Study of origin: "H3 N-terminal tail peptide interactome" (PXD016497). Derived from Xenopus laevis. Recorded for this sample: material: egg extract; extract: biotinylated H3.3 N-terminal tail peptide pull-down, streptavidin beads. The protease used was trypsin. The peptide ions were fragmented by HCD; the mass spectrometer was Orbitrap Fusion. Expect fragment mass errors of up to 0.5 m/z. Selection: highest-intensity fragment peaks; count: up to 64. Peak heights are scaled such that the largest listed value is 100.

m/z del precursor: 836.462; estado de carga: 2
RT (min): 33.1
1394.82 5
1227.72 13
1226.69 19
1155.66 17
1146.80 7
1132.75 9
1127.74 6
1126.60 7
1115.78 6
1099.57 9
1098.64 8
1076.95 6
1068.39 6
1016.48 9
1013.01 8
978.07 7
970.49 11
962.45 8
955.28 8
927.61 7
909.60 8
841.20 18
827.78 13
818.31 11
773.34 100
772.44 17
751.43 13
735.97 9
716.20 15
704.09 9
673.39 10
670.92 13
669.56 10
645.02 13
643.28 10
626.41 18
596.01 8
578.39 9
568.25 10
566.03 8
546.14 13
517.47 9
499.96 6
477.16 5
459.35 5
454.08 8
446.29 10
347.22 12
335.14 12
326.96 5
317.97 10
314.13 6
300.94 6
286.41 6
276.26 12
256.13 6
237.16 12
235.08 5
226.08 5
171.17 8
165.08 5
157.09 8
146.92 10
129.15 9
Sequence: AVFQAGQENTPILKR
Reliability: almost certain, 99%
Formula: C74H122N22O22
Calculated monoisotopic mass: 1670.9104 Da
Explained intensity: 29%
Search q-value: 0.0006
Observed mass: 1670.909 Da
Order not fixed by the main ion series: A1-V2, E8-T10, P11-R15
Annotated peaks:
1394.82 5 = n/a
1227.72 13 = y11 M+1
1226.69 19 = y11
1155.66 17 = y10
1146.80 7 = n/a
1132.75 9 = n/a
1127.74 6 = b11-NH3 M+1
1126.60 7 = b11-NH3
1115.78 6 = n/a
1099.57 9 = n/a
1098.64 8 = y9
1076.95 6 = n/a
1068.39 6 = n/a
1016.48 9 = n/a
1013.01 8 = n/a
978.07 7 = n/a
970.49 11 = y8
962.45 8 = n/a
955.28 8 = n/a
927.61 7 = b9-H2O
909.60 8 = n/a
841.20 18 = n/a
827.78 13 = p-H2O++
818.31 11 = n/a
773.34 100 = n/a
772.44 17 = n/a
751.43 13 = y13++
735.97 9 = n/a
716.20 15 = n/a
704.09 9 = n/a
673.39 10 = n/a
670.92 13 = n/a
669.56 10 = n/a
645.02 13 = n/a
643.28 10 = n/a
626.41 18 = y5
596.01 8 = n/a
578.39 9 = y10++
568.25 10 = n/a
566.03 8 = n/a
546.14 13 = a6
517.47 9 = b5
499.96 6 = n/a
477.16 5 = n/a
459.35 5 = n/a
454.08 8 = n/a
446.29 10 = b4
347.22 12 = n/a
335.14 12 = n/a
326.96 5 = n/a
317.97 10 = b3
314.13 6 = n/a
300.94 6 = n/a
286.41 6 = n/a
276.26 12 = n/a
256.13 6 = n/a
237.16 12 = n/a
235.08 5 = n/a
226.08 5 = n/a
171.17 8 = b2
165.08 5 = n/a
157.09 8 = y1-H2O
146.92 10 = n/a
129.15 9 = n/a